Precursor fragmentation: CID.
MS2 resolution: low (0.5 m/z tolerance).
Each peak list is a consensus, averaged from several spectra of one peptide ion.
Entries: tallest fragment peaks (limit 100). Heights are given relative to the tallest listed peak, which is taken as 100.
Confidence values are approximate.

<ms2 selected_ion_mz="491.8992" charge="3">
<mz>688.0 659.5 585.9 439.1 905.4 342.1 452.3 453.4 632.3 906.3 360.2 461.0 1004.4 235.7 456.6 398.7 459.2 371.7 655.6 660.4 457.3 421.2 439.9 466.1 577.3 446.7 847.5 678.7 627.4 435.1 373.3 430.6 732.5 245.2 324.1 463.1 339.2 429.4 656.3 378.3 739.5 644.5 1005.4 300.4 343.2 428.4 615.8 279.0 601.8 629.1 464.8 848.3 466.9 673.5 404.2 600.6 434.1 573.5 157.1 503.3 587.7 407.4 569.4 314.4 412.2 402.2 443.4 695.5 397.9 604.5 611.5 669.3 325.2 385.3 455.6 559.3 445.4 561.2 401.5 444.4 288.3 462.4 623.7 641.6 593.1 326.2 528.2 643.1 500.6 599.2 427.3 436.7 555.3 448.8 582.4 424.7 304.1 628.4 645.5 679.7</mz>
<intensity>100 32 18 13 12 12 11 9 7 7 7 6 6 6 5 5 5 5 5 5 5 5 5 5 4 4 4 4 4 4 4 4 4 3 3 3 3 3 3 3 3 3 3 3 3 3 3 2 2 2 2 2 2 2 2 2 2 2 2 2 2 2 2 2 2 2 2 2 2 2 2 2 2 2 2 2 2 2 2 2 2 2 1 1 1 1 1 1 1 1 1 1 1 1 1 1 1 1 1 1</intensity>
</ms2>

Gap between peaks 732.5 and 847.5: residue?
Peak-to-peak difference 115.0; matches aspartate (D), residue mass 115.0.

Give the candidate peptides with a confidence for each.
VGM(+15.99)WHDYVPPEK
Probability: 99%

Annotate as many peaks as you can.
688.0: y11(2+), 659.5: y10(2+), 585.9: y9(2+), 905.4: b7, 452.3: y4-H2O, 906.3: b7+i, 1004.4: b8, 371.7: b6(2+), 847.5: y7, 627.4: b5, 373.3: y3, 732.5: y6, 1005.4: b8+i, 628.4: b5+i

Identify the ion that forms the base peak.
Assignment for m/z 688.0: y11(2+), i.e. the last 11 residues (GMWHDYVPPEK), charge 2+.

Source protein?
Staphylococcal nuclease domain-containing protein 1 (snd1, Q9Y7U7), residues 621 to 632.

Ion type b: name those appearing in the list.
b5, b6, b7 and b8.

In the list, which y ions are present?
y3, y6, y7, y9, y10 and y11.